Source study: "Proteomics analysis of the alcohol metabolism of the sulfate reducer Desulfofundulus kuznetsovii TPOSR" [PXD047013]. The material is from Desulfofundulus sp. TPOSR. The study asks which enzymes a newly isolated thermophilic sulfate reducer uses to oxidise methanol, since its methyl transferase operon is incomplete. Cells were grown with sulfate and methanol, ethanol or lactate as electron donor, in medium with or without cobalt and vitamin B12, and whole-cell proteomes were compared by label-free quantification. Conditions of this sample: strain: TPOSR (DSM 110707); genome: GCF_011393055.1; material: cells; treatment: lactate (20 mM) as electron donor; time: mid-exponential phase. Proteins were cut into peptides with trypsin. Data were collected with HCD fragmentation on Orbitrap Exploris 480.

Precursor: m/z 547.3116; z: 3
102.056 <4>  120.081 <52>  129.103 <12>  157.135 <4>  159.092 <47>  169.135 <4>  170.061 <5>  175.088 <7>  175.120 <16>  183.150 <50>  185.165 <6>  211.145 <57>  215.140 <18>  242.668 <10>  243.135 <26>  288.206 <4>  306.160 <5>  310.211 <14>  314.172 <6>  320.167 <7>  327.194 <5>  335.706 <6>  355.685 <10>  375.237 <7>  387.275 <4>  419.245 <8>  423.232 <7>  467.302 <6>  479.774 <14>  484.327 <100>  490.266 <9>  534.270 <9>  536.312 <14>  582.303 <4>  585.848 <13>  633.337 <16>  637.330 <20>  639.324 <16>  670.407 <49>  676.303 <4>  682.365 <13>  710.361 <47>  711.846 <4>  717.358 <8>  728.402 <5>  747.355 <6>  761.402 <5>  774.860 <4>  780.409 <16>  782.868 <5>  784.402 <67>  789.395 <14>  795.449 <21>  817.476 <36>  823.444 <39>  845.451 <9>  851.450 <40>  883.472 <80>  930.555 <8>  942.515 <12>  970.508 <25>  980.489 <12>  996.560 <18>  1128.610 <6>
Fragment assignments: y1 (175.120); y2 (288.206); y3 (387.275); y4 (484.327); y4++ (242.668); y5 (670.407); y5++ (335.706); y6 (817.476); y7 (930.555); b6 (582.303); b7 (639.324); b7++ (320.167); b8 (710.361); b8++ (355.685); b9 (823.444); b10 (970.508); y4-NH3 (467.302); y5-NH3++ (327.194); a8 (682.365); a9 (795.449); a10 (942.515); imm E (102.056); imm F (120.081); imm W (159.092)
ID: ARPAGEGALFWPVLR (very high)
Modified residues: none
Molecular formula: C77H118N22O18
Monoisotopic mass: 1638.8994 Da
Precursor error: +8.2 ppm
Backbone bonds with an ion: 9 of 14
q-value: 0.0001
Order not fixed by the main ion series: A1-E6